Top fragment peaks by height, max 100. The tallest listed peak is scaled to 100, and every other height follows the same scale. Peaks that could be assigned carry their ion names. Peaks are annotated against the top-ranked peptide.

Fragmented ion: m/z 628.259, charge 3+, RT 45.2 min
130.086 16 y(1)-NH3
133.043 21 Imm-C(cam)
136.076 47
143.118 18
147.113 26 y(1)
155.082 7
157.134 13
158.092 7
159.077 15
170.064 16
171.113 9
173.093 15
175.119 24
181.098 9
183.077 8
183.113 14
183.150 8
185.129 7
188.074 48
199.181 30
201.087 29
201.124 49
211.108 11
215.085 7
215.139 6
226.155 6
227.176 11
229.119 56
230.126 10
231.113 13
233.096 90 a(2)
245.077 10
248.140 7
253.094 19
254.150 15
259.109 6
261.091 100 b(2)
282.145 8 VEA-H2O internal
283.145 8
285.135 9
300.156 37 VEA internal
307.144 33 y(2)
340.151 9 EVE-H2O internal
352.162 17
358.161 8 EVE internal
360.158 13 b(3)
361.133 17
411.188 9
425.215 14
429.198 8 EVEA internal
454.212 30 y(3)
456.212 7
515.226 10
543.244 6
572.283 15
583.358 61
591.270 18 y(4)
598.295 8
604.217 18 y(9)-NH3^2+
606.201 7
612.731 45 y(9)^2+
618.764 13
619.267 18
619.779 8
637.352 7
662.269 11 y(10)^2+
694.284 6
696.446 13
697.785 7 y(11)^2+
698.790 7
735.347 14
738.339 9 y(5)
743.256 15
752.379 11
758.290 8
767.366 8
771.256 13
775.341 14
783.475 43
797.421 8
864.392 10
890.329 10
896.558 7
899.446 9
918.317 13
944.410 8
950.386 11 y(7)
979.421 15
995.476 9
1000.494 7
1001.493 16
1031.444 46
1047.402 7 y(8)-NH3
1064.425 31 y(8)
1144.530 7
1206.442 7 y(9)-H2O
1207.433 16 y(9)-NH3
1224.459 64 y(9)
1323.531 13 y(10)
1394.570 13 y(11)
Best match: MEVEAVC(cam)NN(-nh3)DFHFC(cam)K
Conf.: possible
Runners-up: MEVEAVC(cam)N(-nh3)NDFHFC(cam)K, unlikely
Neutral mass: 1881.755 Da

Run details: Cleaved with trypsin. Fragmentation was carried out by HCD.